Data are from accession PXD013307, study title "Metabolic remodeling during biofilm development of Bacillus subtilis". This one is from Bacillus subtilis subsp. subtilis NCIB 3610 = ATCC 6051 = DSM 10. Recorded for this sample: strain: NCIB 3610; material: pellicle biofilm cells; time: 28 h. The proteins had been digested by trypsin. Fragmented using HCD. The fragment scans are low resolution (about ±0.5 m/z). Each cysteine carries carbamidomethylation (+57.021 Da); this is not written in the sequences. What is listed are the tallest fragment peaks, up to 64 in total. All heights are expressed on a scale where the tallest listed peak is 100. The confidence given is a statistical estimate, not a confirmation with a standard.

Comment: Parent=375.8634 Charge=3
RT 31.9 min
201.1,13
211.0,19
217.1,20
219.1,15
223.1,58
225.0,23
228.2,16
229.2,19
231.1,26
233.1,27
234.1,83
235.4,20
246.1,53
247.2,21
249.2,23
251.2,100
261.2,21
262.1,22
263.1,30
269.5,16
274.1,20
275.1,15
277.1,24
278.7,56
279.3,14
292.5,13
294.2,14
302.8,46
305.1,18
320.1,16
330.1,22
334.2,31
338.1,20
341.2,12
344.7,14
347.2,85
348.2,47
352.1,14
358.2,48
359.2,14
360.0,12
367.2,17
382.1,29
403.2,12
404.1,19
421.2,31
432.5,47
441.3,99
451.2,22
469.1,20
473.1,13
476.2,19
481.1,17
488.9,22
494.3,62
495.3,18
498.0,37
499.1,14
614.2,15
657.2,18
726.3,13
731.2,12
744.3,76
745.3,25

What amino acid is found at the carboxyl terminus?
Residue: lysine (K).

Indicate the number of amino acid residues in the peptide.
Length: 9 residues.

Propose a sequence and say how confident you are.
MLHSYFTVK
Estimated probability: 0.99
Alternative assignments: none found

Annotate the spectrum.
441.3 is y7++, 347.2 is y3, 744.3 is y6, 494.3 is y4, 246.1 is y2, 498.0 is y8++, 382.1 is b3, 745.3 is y6 13C, 330.1 is y3-NH3, 451.2 is b4-H2O, 217.1 is a2, 495.3 is y4 13C, 228.2 is y2-H2O

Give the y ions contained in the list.
y2, y3, y4, y6, y7 and y8.